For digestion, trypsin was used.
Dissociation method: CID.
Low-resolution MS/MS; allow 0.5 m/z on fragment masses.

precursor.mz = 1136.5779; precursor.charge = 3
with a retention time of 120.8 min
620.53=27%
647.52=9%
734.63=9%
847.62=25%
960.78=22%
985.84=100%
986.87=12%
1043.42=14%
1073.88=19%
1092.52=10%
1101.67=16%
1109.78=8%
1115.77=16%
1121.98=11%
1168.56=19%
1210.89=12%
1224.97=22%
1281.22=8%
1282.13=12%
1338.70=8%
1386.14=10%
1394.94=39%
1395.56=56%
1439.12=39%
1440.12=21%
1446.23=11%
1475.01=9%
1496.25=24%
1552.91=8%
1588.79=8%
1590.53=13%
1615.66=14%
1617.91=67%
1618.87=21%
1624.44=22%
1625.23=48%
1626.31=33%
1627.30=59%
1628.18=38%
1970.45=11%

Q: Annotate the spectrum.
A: 647.52 [y(5)]; 1210.89 [y(7) +MK(tmtpro)]; 1475.01 [y(9) +TY]; 985.84 [y(14)++]; 1043.42 [y(15)++ +D]; 1224.97 [y(18)++ +LSY]; 1281.22 [y(19)++ +L]; 1394.94 [y(22)++ +GGL]; 620.53 [b(3) +(tmtpro)-LSD]; 734.63 [b(5) +GG]; 847.62 [b(6) +L]; 960.78 [b(7) +L]; 1073.88 [b(8) +L]; 1439.12 [b(11) +SYD]; 1446.23 [b(21)++]; 1115.77 [y(16)-H2O++]; 1440.12 [b(11) isotope]

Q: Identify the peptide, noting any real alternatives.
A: (tmtpro)-LSDGGLLLSYDGSSYTTYMK(tmtpro)EEVDR, very high

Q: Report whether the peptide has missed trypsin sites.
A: It contains 1, located after K20.

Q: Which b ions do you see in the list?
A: b3, b5, b6, b7, b8, b11 and b21.

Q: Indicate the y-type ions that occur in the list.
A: y5, y7, y9, y14, y15, y18, y19 and y22.

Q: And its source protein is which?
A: Acetyl-CoA carboxylase 1 (ACACA, Q13085), residues 709 to 733.